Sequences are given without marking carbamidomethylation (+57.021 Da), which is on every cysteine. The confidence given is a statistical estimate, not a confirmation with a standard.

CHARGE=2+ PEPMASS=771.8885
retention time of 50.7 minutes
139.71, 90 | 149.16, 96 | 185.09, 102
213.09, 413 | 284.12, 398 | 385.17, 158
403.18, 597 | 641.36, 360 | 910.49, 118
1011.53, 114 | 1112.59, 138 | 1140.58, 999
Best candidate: LREELPATTEPDAT
Match probability: 90%
Mods: none; Formula: C65H107N17O26; Share of listed intensity explained: 92%; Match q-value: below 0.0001; Observed mass: 1541.762 Da; Residues the ladder does not order: L1-L5, P6-T8, P11-T14
Peak identities: [(213.09, "internal-PD"), (284.12, "internal-PDA"), (385.17, "y4-H2O"), (403.18, "y4"), (641.36, "b5"), (910.49, "b8"), (1011.53, "b9"), (1112.59, "a10"), (1140.58, "b10")]

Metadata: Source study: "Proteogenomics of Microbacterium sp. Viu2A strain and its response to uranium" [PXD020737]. This sample is of Microbacterium sp. origin. Experimental condition: strain: Viu2A. Proteins were proteolysed with trypsin. Measured on Q Exactive HF.